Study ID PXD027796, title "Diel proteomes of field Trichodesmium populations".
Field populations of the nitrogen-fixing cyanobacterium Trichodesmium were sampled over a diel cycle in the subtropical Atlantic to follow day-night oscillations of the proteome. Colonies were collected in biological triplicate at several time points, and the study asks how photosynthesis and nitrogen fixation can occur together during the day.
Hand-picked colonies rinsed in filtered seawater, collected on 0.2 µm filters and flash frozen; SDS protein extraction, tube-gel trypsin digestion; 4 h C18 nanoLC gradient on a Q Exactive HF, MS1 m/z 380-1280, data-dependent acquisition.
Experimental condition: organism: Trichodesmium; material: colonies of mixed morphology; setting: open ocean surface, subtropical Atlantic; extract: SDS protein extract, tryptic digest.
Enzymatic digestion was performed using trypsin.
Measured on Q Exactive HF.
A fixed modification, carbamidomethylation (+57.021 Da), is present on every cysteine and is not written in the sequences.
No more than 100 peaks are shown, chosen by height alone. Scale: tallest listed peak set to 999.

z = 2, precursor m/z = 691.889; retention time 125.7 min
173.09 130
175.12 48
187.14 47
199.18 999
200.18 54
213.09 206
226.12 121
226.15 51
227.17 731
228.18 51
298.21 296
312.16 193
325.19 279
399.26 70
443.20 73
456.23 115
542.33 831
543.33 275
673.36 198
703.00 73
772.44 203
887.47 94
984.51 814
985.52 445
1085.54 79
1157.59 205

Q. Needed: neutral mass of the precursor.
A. 1381.763 Da, found by subtracting 1.00728 from the m/z and multiplying the difference by 2.

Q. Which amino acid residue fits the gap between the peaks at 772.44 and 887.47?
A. Spacing 115.03 -> aspartate (D), residue mass 115.03.

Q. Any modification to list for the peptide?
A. None.

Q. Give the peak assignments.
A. 542.33 (y5), 673.36 (y6), 772.44 (y7), 887.47 (y8), 984.51 (y9), 227.17 (b2), 298.21 (b3), 399.26 (b4), 199.18 (a2), 173.09 (AT internal), 213.09 (PD internal), 226.12 (PQ internal), 312.16 (PDV internal), 325.19 (PQV internal), 443.20 (PDVM internal), 456.23 (VMPQ internal), 200.18 (a2 isotope), 228.18 (b2 isotope), 543.33 (y5 isotope), 985.52 (y9 isotope)

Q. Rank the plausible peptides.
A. LIATPDVMPQVAK
Probability: 99%

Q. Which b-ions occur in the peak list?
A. b2, b3 and b4.